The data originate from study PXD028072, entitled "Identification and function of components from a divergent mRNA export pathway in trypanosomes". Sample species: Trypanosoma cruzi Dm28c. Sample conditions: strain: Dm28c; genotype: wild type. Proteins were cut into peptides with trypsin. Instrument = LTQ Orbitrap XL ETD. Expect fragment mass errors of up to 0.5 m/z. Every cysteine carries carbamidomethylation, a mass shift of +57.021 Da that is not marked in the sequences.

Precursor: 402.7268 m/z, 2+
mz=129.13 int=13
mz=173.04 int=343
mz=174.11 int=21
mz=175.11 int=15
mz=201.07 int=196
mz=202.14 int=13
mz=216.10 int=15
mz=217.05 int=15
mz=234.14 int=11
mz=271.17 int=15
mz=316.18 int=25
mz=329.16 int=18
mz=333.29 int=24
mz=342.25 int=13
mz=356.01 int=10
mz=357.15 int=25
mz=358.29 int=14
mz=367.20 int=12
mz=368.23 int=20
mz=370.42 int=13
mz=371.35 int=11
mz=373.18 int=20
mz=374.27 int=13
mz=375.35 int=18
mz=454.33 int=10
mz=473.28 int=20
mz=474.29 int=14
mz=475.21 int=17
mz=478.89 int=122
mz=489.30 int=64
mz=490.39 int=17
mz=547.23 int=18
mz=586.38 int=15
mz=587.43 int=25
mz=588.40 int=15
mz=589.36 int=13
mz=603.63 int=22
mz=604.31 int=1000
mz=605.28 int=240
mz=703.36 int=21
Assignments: a2 (173.04); b2 (201.07); y3 (333.29); y5 (489.30); y5 iso1 (490.39); y6-NH3 (587.43); y6 (604.31); y6 iso1 (605.28); y7 (703.36)
Putative IDs:
#1 TVDGVSVK	secure, 99%
Elemental formula: C34H61N9O13 | Calculated monoisotopic mass: 803.4389 Da | Precursor error: +0.2 ppm | Intensity explained: 76% | Backbone bonds with an ion: 4 of 7 | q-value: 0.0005 | Measured neutral mass: 803.439 Da | Residues the ladder does not order: G4-V5, S6-K8